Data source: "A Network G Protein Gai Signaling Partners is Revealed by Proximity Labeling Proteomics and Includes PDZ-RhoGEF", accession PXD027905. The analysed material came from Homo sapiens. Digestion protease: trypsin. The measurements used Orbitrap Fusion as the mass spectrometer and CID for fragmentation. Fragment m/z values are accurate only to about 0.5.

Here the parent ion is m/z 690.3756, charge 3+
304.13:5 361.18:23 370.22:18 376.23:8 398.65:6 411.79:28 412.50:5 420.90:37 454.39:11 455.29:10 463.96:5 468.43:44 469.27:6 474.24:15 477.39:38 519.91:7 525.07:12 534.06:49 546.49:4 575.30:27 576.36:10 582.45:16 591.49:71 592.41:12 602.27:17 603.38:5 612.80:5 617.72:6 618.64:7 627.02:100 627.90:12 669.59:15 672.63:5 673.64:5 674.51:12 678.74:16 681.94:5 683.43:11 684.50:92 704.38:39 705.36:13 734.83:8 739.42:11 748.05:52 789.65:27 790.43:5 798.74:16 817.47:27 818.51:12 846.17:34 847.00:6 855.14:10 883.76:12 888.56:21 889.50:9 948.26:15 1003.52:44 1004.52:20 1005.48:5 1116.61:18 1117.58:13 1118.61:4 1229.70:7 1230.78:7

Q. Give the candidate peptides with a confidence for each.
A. (tmt)-DASVHTLLDALETLGER, almost certain

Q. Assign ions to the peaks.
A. [(304.13, "y2"), (361.18, "y3"), (370.22, "b5^2+"), (420.90, "b6^2+"), (474.24, "y4"), (477.39, "b7^2+"), (525.07, "b8-H2O^2+"), (534.06, "b8^2+"), (575.30, "y5"), (576.36, "y5 M+1"), (582.45, "b9-H2O^2+"), (591.49, "b9^2+"), (602.27, "b4"), (603.38, "b4 M+1"), (627.02, "b10^2+"), (674.51, "b11-H2O^2+"), (683.43, "b11^2+"), (684.50, "p-H2O^3+"), (704.38, "y6"), (705.36, "y6 M+1"), (739.42, "b5"), (748.05, "b12^2+"), (789.65, "b13-H2O^2+"), (798.74, "b13^2+"), (817.47, "y7"), (818.51, "y7 M+1"), (846.17, "b14-H2O^2+"), (855.14, "b14^2+"), (883.76, "b15^2+"), (888.56, "y8"), (889.50, "y8 M+1"), (948.26, "b16^2+"), (1003.52, "y9"), (1004.52, "y9 M+1"), (1116.61, "y10"), (1117.58, "y10 M+1"), (1229.70, "y11")]

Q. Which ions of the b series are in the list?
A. b4, b5, b6, b7, b8, b9, b10, b11, b12, b13, b14, b15 and b16.